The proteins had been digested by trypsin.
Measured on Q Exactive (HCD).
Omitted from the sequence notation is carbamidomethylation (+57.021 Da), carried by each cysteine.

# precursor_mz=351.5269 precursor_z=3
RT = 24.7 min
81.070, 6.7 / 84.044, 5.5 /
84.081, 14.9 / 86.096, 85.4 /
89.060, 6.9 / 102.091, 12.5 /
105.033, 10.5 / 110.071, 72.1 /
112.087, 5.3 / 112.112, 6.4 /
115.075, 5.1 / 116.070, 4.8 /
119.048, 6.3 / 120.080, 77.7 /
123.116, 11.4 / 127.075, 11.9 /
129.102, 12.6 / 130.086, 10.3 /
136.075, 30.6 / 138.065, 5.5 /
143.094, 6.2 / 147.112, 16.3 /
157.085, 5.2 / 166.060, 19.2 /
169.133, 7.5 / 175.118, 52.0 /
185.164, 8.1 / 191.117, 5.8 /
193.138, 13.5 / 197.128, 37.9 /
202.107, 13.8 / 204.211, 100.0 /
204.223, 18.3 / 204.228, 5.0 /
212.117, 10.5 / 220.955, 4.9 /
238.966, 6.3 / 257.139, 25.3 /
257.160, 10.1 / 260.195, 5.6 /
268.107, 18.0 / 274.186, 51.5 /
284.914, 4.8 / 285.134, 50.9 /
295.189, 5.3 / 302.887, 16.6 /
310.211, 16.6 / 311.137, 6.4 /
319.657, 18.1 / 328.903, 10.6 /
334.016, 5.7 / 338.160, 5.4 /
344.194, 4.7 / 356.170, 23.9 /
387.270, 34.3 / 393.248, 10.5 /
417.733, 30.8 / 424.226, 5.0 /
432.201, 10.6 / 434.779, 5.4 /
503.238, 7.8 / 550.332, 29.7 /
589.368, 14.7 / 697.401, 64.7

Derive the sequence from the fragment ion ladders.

For precursor m/z 351.5269 and charge 3+: neutral mass 1051.559 Da.

Stepping through the y ions from the C-terminus, beginning from water plus a proton (19.018):
y1 175.118: +156.100 = R
y2 274.186: +99.068 = V
y3 387.270: +113.084 = L/I
y4 550.332: +163.062 = Y
y5 697.401: +147.069 = F
Remainder from the last y ion to MH+: 355.17 = an open gap

The b ladder begins at 1.007 (a proton) and is read from the N-terminus:
b? 356.170: +355.163 = an open gap
b? 503.238: +147.068 = F

Sequence with mass gaps: <gap 355.163>FYLVR. L is written for L/I.

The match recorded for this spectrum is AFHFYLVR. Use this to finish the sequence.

- AFH: calculated 355.164, observed 355.163
Peptide mass: 1051.560 Da (calculated).

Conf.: 99%
Labelled peaks:
86.096	immonium L/I
110.071	immonium H
112.087	immonium R-NH3
120.080	immonium F
136.075	immonium Y
175.118	y1
191.117	a2
257.139	int FH-CO
257.160	y2-NH3
274.186	y2
285.134	int FH
311.137	int FY
338.160	b3-H2O
356.170	b3
387.270	y3
417.733	y6 2+
432.201	int FHF
503.238	b4
550.332	y4
697.401	y5